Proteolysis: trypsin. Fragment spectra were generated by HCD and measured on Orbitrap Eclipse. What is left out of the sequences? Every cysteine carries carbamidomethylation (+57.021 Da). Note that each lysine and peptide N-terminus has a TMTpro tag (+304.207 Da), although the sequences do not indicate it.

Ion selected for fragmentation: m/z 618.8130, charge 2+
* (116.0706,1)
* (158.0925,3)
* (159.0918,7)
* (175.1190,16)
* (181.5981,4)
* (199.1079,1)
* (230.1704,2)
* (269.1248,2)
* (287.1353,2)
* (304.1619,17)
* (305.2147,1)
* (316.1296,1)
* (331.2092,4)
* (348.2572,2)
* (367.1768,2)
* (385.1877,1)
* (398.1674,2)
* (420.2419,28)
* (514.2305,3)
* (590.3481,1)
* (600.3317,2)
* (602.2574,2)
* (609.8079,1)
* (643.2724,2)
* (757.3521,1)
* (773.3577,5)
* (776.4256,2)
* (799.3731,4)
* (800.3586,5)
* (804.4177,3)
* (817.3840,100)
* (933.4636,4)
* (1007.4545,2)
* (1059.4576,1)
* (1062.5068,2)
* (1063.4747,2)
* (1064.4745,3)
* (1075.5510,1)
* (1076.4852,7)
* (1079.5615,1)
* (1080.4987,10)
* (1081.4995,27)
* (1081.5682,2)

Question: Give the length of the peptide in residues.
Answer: The peptide has 7 residues.

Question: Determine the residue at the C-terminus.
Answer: Arginine, symbol R.

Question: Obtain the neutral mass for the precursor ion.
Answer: 1235.611 Da, found by subtracting 1.00728 from the m/z and multiplying the difference by 2.

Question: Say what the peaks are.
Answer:
- y1, 175.1190
- y2, 304.1619
- y6, 817.3840
- b1, 420.2419
- b4, 804.4177
- b5, 933.4636
- b6, 1062.5068
- y1-NH3, 158.0925
- y2-NH3, 287.1353
- y4-NH3, 602.2574
- y6-H2O, 799.3731
- y6-NH3, 800.3586
- b3-H2O, 600.3317
- a3, 590.3481
- a4, 776.4256
- prec-H2O++, 609.8079
- PT internal, 199.1079
- WE internal, 316.1296
- PTW-H2O internal, 367.1768
- PTW internal, 385.1877
- PTWE internal, 514.2305
- PTWEE internal, 643.2724
- imm W, 159.0918
- cleaved tag, 305.2147

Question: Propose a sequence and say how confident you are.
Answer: DPTWEER
Est. probability: 0.95
Close rivals: nothing close